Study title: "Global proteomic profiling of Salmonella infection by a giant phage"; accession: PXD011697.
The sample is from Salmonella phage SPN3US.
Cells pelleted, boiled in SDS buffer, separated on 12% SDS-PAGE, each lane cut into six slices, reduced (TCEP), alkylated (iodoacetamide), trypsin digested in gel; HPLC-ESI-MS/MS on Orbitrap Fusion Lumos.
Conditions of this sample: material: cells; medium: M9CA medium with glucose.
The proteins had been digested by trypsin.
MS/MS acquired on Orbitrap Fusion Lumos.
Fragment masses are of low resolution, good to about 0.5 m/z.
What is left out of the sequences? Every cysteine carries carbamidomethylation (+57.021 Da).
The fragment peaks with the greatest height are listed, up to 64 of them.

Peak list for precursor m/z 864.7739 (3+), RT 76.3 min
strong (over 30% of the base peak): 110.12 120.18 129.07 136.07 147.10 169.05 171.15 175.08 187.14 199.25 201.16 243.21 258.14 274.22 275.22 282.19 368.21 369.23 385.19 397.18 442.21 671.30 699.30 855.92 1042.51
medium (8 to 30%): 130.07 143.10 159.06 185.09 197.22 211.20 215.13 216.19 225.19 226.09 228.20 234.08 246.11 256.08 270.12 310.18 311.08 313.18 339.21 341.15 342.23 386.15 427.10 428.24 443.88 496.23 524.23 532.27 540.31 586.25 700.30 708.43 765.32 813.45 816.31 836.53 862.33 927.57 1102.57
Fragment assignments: y1 = 147.10, y2 = 246.11, y4 = 442.21, y9 = 927.57, y10 = 1042.51, b5 = 586.25, b7 = 862.33, b22^3 = 816.31, y1-18 = 129.07, y2-18 = 228.20, b2-18 = 215.13, b6 or y13^2 = 699.30, immonium H = 110.12, immonium F = 120.18, immonium Y = 136.07
Peptide: TMDTHLYFEGELIDAATNKPVVK
Certainty: 0.90
Competing matches: none found
Modified residues: none
Share of listed intensity explained: 27%
Neutral mass: 2591.300 Da